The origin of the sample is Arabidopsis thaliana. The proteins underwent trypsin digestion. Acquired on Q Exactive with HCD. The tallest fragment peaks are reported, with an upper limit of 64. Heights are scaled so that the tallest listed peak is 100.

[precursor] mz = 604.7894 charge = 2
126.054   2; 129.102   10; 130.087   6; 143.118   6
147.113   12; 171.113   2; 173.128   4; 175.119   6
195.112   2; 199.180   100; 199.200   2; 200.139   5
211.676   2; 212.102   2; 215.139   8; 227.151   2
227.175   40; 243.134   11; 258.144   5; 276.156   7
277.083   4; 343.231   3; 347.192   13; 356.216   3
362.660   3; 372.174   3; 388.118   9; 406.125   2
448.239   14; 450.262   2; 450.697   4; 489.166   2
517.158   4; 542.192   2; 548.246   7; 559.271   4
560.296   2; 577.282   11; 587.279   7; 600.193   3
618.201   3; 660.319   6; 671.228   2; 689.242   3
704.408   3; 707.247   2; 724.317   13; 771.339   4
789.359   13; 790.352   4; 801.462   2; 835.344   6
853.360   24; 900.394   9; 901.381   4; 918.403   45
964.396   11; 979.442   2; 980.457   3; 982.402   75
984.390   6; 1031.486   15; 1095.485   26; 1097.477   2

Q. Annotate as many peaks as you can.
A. {"199.18": "a2", "982.40": "y8", "918.40": "y8-CH4SO", "227.18": "b2", "1095.49": "y9", "853.36": "y7", "1031.49": "y9-CH4SO", "448.24": "y4", "789.36": "y7-CH4SO", "724.32": "y6", "347.19": "y3", "147.11": "y1", "964.40": "y8-H2O", "577.28": "y5", "243.13": "internal-LE", "129.10": "y1-H2O", "388.12": "internal-EEM(ox)-H2O", "215.14": "internal-LE-CO", "548.25": "y9^2", "276.16": "y2", "130.09": "y1-NH3", "835.34": "y7-H2O", "660.32": "y6-CH4SO", "258.14": "y2-H2O", "277.08": "internal-EM(ox)", "559.27": "y5-H2O", "356.22": "b3", "372.17": "internal-LEE", "362.66": "y6^2", "406.13": "internal-EEM(ox)"}

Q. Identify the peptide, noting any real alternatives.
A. {"ILEEM(ox)ETAEK": 0.99}

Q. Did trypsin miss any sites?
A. Count: 0.

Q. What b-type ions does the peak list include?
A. b2 and b3.

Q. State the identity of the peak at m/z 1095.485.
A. The peak at m/z 1095.485 is y9: the last 9 residues (LEEMETAEK), charge 1+.